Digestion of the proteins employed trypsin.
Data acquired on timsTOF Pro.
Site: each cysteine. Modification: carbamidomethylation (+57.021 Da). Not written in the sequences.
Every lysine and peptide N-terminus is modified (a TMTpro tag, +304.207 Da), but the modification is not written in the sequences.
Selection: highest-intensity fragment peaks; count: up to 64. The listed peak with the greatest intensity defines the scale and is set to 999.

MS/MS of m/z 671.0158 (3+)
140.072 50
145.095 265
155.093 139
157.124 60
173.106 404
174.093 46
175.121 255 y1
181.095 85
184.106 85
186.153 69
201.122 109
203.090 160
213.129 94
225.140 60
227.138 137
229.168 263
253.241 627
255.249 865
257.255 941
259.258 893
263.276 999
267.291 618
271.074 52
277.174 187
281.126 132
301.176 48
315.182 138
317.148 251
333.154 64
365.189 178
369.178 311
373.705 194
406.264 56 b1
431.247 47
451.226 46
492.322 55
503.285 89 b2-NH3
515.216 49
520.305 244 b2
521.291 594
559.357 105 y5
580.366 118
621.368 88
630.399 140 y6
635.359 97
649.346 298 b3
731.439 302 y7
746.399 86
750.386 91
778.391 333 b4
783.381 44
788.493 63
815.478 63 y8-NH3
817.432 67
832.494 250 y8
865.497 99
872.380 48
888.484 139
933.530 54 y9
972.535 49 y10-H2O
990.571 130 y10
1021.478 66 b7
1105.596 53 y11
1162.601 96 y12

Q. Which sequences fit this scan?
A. TNEEAGDGTTTATVLAR (0.99)

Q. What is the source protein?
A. 60 kDa heat shock protein, mitochondrial (HSPD1, P18687), residues 105 to 121; number of other genes with the same peptide: 2.

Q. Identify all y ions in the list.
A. y1, y5, y6, y7, y8, y9, y10, y11 and y12.

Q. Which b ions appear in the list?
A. b1, b2, b3, b4 and b7.